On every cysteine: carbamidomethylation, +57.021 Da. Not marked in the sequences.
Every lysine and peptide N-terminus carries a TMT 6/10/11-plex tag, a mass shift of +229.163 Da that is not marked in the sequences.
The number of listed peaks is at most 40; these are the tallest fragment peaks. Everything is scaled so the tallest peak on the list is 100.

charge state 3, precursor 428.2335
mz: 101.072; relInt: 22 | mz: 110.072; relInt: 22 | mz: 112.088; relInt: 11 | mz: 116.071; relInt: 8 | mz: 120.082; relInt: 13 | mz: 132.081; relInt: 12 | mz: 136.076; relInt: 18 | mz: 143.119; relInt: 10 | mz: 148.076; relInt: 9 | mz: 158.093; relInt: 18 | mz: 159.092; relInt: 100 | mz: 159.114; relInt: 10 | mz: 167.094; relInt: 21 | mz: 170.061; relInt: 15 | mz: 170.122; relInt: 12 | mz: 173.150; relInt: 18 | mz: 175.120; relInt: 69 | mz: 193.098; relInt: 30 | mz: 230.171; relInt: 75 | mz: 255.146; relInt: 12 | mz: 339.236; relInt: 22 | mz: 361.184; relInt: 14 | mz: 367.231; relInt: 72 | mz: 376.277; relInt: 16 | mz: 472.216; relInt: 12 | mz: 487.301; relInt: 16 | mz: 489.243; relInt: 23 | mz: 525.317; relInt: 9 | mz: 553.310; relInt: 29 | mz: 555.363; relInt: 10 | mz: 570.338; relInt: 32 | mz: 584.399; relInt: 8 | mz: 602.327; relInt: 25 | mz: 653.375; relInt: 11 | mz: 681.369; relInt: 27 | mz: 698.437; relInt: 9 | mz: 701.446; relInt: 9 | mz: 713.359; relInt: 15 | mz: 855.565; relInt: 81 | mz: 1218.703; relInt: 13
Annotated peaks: 175.12: y1+ +R, 361.18: y3+ +AD, 489.24: y4+ +Q, 602.33: y5+ +L, 367.23: b1+ +H, 553.31: b2+ +W, 681.37: b3+ +Q, 158.09: y1-NH3+, 472.22: y4-NH3+, 713.36: y6-NH3+, 339.24: a1+, 525.32: a2+, 653.38: a3+, 101.07: immonium Q, 110.07: immonium H, 112.09: immonium R-NH3, 159.09: immonium W, 230.17: tag ion
Best hit: HWQLQADR
How sure: confident, 99%
Alternative assignments: none found
Elemental formula: C54[13C]4H88N17[15N]O15 | Monoisotopic mass: 1281.6781 Da | Precursor error: +0.4 ppm | Intensity explained: 60% | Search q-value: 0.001 | Protein: 5-methyltetrahydropteroyltriglutamate--homocysteine methyltransferase (metE, Q0K0V6) | Residues whose order the peaks leave open: A6-D7

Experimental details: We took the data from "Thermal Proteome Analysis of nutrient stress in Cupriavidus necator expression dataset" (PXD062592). The analysed material came from Cupriavidus necator H16. Recorded for this sample: strain: H16; material: cells. Protein digestion was performed with trypsin. Source instrument: Q Exactive. The software merged each recognised isotope cluster into one peak at charge 1.